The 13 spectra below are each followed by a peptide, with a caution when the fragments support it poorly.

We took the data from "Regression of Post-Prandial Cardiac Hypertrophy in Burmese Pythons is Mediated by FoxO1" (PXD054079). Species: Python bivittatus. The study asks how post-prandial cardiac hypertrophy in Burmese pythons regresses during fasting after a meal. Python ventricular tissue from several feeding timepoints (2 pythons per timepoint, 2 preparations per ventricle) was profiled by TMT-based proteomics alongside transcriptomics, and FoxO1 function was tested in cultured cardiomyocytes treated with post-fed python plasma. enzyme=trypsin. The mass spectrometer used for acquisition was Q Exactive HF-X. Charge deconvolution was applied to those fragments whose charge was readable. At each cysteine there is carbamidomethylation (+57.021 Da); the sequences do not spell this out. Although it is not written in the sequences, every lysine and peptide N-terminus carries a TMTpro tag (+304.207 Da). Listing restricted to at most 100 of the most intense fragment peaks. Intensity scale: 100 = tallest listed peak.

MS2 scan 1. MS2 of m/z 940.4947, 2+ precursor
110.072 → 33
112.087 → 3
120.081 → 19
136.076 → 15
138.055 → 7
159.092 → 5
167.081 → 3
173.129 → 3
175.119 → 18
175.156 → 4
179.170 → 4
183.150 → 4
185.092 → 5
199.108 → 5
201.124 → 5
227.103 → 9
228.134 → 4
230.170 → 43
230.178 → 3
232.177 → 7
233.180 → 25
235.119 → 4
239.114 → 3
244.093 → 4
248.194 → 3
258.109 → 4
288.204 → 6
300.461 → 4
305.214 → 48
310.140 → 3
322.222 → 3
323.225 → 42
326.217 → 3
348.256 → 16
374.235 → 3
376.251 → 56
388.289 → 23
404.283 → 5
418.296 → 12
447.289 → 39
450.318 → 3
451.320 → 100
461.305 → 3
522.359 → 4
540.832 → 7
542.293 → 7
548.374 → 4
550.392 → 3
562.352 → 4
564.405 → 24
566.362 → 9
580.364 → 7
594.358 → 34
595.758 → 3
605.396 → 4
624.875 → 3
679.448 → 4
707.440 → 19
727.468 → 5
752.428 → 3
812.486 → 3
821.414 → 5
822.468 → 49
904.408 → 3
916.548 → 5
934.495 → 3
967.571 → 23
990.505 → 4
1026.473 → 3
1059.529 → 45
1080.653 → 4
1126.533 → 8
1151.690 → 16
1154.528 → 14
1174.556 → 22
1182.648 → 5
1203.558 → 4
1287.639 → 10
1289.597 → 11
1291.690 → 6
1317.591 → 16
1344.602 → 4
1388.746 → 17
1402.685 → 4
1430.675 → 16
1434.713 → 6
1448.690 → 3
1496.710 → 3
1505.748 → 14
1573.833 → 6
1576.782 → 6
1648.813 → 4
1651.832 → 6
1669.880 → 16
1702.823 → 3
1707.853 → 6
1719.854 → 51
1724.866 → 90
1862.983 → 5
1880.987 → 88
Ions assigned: no ion series assigned
What it could be: unknown
Precursor neutral mass: 1878.975 Da

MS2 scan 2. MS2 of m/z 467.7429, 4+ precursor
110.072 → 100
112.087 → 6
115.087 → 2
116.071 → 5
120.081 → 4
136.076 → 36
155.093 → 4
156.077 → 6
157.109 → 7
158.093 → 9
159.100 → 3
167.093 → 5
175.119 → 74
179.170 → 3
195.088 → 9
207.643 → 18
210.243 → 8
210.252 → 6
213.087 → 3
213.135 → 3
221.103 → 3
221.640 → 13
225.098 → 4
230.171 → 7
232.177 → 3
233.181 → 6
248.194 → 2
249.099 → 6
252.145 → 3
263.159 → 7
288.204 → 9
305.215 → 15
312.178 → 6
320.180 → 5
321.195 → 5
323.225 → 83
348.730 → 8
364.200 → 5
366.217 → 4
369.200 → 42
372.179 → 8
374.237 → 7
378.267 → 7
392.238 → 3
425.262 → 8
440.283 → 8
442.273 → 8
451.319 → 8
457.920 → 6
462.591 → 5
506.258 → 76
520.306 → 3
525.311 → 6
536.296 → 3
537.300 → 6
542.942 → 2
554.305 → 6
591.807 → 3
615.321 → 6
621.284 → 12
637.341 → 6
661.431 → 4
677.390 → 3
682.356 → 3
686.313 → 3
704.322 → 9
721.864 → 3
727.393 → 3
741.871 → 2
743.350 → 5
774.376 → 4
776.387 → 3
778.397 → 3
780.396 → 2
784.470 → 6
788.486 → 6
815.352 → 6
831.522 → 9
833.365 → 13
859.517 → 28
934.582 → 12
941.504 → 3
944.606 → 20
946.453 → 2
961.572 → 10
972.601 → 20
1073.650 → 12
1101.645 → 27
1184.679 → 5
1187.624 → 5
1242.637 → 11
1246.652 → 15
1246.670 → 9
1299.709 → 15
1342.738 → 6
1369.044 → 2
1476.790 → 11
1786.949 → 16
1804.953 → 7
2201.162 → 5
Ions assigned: no ion series assigned
What it could be: no reliable match
Precursor neutral mass: 1866.942 Da

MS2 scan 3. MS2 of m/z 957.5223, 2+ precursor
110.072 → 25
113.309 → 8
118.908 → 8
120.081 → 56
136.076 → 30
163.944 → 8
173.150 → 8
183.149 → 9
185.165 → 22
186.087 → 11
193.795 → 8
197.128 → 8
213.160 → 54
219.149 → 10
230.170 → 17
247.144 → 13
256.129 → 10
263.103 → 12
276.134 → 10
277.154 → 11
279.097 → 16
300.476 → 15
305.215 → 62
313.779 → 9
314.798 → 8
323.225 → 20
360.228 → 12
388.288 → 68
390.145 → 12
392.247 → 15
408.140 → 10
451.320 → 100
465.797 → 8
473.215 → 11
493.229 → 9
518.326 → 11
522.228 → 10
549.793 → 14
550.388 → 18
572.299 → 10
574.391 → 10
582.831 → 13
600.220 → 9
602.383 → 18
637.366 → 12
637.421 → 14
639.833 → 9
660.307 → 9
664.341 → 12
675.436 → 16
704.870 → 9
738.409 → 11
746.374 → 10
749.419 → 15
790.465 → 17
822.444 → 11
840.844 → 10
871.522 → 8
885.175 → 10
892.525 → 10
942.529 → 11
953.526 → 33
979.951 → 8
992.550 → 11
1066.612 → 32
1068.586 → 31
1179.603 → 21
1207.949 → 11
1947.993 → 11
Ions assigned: no ion series assigned
What it could be: not identified
Precursor neutral mass: 1913.030 Da

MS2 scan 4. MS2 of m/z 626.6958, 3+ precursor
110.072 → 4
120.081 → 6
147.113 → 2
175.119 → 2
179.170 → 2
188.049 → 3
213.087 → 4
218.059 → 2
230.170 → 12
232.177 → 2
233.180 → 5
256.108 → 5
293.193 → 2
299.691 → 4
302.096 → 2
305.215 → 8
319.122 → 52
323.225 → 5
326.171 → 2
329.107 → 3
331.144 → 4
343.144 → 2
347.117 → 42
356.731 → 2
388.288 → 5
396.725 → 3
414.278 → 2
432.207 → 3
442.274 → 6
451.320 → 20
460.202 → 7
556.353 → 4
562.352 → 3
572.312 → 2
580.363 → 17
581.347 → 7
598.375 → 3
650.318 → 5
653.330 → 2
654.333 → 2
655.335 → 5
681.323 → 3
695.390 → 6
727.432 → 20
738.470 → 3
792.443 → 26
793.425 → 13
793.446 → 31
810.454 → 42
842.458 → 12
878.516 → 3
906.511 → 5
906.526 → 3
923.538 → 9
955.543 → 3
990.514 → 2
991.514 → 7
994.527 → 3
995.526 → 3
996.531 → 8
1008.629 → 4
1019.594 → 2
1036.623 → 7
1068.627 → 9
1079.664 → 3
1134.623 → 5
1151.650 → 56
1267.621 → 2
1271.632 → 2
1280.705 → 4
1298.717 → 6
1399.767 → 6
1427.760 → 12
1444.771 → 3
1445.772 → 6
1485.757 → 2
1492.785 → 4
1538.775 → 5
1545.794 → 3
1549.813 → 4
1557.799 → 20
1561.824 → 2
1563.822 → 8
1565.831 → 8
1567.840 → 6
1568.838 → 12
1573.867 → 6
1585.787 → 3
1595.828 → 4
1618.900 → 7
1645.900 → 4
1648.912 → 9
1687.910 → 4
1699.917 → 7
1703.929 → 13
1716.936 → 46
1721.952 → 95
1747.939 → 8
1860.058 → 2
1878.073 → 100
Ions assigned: no ion series assigned
What it could be: none found
Precursor neutral mass: 1877.066 Da

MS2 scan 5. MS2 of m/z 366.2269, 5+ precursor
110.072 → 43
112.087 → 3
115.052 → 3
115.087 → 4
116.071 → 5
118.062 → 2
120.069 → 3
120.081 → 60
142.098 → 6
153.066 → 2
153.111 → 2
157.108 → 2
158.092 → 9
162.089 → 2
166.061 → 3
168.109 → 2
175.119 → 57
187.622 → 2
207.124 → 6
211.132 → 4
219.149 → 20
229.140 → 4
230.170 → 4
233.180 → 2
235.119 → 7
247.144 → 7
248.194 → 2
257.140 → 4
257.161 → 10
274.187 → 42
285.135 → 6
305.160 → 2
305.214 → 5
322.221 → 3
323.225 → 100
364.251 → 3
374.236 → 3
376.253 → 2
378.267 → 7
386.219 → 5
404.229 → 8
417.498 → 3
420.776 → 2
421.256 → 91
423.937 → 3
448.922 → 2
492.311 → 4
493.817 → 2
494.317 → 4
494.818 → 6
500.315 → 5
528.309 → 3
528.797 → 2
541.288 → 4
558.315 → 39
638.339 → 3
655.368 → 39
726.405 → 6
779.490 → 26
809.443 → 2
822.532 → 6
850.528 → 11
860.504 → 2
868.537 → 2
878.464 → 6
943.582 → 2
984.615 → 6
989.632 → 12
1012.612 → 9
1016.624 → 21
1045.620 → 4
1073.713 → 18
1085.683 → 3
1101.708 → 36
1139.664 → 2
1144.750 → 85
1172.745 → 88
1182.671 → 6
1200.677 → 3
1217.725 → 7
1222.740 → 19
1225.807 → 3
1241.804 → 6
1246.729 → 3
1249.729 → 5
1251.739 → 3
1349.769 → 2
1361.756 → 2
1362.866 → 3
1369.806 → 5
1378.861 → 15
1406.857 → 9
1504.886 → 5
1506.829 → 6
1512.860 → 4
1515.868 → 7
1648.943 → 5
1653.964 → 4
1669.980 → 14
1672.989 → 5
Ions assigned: no ion series assigned
What it could be: none found
Precursor neutral mass: 1826.098 Da

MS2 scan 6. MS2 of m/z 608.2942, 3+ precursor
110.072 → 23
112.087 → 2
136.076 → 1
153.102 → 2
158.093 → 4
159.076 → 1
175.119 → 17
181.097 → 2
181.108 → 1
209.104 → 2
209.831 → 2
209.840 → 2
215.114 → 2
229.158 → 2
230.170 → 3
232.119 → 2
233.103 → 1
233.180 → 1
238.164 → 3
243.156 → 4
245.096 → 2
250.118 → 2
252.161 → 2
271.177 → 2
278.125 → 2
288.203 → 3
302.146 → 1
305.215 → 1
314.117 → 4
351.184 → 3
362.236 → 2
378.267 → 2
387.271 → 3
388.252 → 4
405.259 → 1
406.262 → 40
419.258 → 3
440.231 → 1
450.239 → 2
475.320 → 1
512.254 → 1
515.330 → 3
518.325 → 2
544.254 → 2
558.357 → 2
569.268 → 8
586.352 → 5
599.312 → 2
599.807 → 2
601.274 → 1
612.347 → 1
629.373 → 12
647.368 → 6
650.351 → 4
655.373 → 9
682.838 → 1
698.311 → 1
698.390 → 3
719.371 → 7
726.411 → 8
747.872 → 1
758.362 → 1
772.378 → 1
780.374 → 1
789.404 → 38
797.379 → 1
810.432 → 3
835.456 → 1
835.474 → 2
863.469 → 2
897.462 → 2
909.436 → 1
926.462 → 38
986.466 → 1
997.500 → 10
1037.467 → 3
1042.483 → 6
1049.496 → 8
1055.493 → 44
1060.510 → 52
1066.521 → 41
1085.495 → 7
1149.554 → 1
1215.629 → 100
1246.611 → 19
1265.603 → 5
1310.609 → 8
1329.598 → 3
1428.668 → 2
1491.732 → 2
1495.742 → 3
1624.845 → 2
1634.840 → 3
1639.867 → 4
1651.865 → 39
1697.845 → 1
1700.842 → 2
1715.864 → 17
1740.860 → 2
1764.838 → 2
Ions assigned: no ion series assigned
What it could be: no reliable match
Precursor neutral mass: 1821.861 Da

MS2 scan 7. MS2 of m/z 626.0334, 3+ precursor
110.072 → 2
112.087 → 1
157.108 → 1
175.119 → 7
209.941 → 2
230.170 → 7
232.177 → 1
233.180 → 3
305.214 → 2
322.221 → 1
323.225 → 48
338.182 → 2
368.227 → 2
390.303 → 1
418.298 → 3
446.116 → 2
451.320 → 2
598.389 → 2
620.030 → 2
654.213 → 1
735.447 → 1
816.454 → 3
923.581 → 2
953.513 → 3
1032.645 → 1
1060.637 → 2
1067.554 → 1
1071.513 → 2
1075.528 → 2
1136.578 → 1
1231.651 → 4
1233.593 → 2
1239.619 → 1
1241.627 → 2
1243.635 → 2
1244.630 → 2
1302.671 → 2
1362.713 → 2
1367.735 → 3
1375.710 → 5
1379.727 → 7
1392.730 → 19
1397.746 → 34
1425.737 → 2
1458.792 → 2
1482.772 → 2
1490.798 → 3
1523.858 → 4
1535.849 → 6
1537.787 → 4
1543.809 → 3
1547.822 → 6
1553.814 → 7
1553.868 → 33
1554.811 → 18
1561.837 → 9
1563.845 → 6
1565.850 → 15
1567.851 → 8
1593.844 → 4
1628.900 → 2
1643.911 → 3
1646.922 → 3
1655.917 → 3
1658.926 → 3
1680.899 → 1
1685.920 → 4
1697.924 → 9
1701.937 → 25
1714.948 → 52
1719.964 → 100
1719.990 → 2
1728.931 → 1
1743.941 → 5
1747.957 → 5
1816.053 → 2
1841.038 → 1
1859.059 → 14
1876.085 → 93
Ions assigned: no ion series assigned
What it could be: unidentified
Precursor neutral mass: 1875.078 Da

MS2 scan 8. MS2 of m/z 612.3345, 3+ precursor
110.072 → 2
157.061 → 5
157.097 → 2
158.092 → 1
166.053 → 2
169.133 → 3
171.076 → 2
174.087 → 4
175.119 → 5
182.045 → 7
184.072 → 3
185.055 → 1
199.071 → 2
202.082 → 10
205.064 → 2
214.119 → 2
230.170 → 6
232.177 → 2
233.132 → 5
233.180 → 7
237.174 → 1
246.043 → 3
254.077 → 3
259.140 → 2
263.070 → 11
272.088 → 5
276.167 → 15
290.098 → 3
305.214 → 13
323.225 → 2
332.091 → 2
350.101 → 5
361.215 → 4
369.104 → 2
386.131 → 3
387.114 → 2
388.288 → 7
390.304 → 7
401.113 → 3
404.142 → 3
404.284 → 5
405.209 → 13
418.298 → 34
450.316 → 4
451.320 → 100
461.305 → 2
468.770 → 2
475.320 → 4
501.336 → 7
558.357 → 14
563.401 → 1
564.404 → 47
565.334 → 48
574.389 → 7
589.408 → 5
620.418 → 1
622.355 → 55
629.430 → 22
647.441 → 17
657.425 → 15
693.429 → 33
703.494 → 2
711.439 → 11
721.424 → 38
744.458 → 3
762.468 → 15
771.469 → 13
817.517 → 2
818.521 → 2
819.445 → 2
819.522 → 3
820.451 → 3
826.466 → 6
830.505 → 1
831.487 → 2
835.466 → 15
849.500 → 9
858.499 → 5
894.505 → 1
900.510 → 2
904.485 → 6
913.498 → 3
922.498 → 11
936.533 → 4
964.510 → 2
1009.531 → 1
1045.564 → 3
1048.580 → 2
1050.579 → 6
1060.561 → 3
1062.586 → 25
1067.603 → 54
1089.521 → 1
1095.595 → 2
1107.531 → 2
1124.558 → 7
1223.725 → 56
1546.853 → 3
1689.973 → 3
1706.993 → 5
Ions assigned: no ion series assigned
What it could be: no peptide assigned
Precursor neutral mass: 1833.982 Da

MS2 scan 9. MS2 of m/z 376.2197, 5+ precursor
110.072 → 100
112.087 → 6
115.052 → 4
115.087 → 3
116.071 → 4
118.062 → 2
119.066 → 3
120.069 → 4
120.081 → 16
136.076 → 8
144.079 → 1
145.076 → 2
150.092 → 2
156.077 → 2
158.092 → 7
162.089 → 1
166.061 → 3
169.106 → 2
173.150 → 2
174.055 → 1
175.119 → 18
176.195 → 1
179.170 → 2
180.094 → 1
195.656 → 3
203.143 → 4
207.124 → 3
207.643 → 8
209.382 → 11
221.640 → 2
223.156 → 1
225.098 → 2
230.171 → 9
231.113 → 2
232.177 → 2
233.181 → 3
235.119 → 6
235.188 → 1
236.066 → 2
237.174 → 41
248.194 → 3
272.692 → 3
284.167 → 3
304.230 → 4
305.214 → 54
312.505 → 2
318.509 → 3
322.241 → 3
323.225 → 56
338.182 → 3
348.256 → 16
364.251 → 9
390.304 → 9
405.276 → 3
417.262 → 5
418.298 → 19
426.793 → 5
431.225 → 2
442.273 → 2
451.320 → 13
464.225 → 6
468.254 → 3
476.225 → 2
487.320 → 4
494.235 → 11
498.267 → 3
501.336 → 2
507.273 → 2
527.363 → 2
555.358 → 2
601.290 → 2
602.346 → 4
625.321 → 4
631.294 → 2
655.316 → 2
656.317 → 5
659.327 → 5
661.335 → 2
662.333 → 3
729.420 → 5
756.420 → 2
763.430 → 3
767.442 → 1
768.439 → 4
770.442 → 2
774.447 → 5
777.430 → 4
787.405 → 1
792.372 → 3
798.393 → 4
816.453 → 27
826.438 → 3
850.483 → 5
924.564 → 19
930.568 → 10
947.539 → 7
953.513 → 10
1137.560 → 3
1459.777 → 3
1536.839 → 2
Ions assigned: no ion series assigned
What it could be: no reliable match
Precursor neutral mass: 1876.062 Da

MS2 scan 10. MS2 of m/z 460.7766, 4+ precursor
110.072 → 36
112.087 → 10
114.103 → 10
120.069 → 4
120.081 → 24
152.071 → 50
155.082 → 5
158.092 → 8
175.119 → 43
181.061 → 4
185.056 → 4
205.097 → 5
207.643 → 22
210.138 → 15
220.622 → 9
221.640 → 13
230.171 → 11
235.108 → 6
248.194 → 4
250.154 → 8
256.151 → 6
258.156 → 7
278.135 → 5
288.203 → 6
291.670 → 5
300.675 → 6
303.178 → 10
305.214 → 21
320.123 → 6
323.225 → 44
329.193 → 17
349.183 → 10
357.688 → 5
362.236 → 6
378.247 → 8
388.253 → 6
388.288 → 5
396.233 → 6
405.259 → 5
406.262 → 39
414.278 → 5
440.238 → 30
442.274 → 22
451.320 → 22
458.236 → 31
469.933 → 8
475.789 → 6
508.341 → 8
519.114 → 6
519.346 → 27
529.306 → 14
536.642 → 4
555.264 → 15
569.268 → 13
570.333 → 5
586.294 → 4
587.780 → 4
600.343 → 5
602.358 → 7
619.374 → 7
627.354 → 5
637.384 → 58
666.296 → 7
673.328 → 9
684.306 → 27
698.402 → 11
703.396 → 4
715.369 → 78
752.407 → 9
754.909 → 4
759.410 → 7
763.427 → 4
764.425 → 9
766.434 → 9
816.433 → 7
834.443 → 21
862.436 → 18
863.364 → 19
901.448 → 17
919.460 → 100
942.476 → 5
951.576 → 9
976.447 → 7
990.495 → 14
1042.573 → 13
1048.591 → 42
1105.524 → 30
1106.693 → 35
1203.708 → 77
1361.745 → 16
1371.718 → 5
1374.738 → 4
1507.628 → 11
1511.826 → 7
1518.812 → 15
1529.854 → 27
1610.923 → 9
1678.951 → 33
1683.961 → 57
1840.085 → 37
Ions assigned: 451.320: y1, 637.384: y3, 442.274: b1, 221.640: b1^2, 529.306: b2, 1203.708: b5, 602.358: b5^2, 619.374: y3-H2O, 256.151: b2-H2O^2, 414.278: a1, 1840.085: p, 110.072: H immonium, 305.214: intact tag
What it could be: {"HSKQNDAK": "55%"}
Precursor neutral mass: 1839.077 Da

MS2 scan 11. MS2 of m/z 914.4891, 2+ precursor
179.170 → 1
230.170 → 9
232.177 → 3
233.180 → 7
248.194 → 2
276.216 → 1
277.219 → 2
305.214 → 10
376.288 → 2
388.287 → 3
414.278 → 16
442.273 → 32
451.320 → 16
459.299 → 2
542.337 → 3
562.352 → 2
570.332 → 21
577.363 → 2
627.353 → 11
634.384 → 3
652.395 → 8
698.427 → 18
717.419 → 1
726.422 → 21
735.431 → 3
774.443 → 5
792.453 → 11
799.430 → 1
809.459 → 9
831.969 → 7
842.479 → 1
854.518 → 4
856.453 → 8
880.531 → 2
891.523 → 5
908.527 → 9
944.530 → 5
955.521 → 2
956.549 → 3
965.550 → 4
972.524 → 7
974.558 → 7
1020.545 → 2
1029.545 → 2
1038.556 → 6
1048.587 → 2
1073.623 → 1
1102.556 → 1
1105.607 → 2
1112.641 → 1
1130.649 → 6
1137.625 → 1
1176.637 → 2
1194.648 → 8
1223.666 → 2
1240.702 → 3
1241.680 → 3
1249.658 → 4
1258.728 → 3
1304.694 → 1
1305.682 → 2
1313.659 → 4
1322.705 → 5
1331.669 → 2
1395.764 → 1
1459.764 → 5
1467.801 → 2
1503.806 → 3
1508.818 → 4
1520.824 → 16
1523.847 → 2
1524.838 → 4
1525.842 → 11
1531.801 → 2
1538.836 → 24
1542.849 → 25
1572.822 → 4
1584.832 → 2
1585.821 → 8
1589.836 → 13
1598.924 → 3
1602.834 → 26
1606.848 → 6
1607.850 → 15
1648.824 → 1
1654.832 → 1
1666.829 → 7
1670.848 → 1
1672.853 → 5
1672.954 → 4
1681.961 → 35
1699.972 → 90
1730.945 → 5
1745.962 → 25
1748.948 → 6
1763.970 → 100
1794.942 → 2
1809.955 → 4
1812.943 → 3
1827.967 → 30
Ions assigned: no ion series assigned
What it could be: unassigned
Precursor neutral mass: 1826.964 Da

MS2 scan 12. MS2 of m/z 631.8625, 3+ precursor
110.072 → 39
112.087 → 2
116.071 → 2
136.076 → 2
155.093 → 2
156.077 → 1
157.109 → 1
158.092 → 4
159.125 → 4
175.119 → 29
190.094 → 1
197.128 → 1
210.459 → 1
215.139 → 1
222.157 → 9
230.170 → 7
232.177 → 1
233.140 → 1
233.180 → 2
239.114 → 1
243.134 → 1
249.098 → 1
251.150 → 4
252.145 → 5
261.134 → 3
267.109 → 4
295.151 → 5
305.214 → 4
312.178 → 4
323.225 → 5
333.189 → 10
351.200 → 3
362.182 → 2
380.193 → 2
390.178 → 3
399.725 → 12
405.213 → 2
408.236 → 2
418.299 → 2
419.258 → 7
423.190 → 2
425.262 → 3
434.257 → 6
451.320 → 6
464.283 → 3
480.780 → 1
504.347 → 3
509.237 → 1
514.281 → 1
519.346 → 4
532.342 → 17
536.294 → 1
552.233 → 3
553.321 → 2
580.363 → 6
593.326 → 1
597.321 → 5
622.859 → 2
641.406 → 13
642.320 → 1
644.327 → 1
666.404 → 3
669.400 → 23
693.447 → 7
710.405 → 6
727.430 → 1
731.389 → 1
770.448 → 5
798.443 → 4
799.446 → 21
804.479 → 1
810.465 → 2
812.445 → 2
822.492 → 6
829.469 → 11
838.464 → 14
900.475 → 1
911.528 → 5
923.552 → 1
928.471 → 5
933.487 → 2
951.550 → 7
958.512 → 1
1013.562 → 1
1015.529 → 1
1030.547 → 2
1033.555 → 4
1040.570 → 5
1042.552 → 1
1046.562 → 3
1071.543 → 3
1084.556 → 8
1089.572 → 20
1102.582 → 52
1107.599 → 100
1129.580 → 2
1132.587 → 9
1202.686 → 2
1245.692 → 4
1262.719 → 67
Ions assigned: no ion series assigned
What it could be: no peptide assigned
Precursor neutral mass: 1892.566 Da

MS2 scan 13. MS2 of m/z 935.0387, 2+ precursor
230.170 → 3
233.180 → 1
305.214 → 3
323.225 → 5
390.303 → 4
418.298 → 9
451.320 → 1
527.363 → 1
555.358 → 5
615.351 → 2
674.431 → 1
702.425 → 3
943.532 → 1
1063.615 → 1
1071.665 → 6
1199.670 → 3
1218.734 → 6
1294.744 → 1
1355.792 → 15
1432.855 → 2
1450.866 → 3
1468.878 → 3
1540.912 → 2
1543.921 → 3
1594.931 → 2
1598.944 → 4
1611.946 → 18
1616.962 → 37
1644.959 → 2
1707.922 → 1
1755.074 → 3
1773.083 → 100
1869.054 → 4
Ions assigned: no ion series assigned
What it could be: no peptide assigned
Precursor neutral mass: 1868.063 Da